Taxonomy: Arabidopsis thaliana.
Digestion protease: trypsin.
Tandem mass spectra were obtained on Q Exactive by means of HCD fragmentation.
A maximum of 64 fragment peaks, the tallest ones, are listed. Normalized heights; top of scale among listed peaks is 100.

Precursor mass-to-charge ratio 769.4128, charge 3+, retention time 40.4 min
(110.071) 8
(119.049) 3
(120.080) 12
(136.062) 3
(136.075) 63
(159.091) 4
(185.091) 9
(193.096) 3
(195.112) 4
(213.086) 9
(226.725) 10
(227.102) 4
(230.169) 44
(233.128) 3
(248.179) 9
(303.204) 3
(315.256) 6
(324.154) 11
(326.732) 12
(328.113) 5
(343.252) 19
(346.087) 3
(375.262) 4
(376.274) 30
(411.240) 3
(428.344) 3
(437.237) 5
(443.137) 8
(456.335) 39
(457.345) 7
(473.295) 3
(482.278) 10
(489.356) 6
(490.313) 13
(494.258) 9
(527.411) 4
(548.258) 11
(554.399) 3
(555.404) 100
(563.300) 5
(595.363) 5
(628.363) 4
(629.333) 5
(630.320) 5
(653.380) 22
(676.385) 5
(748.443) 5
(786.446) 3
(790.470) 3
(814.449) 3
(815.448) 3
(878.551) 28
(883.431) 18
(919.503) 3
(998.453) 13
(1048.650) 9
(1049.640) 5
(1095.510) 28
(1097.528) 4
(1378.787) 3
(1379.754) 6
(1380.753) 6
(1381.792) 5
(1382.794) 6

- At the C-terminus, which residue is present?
  Lysine, K.

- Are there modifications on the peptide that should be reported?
  Yes. Mods: a TMT 6/10/11-plex tag on the N-terminus, deamidation on N12 and a TMT 6/10/11-plex tag on K16.

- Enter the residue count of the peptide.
  Length: 16 residues.

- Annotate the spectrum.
  376.274 -> y_1, 490.313 -> y_2, 653.380 -> y_3, 883.431 -> y_5, 998.453 -> y_6, 1095.510 -> y_7, 548.258 -> y_7²⁺, 343.252 -> b_1, 456.335 -> b_2, 555.404 -> b_3, 878.551 -> b_6, 1048.650 -> b_8, 315.256 -> a_1, 428.344 -> a_2, 527.411 -> a_3, 185.091 -> PD-CO internal, 195.112 -> PP internal, 213.086 -> PD internal, 227.102 -> PE internal, 324.154 -> PPE internal, 328.113 -> PDN[Deamidated] internal, 346.087 -> DN[Deamidated]D internal, 437.237 -> PPEL internal, 443.137 -> PDN[Deamidated]D internal, 494.258 -> PPELG internal, 136.075 -> Y immonium, 230.169 -> intact tag, 457.345 -> b_2 iso1, 1049.640 -> b_8 iso1

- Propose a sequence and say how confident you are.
  [TMT6plex]-IIVPPELGYPDN[Deamidated]DYNK[TMT6plex], probability 95%

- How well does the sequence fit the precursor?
  The computed m/z is 769.4155; the error is therefore -3.5 ppm.